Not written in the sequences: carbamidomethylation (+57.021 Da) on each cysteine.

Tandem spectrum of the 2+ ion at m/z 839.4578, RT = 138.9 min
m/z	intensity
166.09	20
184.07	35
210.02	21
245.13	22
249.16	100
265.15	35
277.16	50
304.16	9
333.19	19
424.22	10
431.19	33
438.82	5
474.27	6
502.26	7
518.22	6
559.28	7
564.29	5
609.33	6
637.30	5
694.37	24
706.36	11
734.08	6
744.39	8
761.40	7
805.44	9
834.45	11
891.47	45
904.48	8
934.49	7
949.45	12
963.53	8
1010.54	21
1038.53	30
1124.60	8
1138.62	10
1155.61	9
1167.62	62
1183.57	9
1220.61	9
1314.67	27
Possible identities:
- YLFGKPVTGFGFVVF (confidence 99%)
Elemental formula: C87H120N16O18
Calculated mass: 1676.8967 Da
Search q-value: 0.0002
Precursor neutral mass: 1676.901 Da
Peptide ends: one end was not made by the enzyme
Matched peaks:
- 166.09: y1 +F
- 265.15: y2 +V
- 277.16: b2 +YL
- 424.22: b3 +F
- 609.33: b5 +GK
- 963.53: b9
- 1167.62: b11 +FG
- 1314.67: b12 +F
- 249.16: a2
- 304.16: internal GFV
- 333.19: internal FGK
- 559.28: internal PVTGFG

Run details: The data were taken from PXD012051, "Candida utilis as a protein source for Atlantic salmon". The sample under study is from Salmo salar. Digestion protease: trypsin. Acquisition instrument: Q Exactive.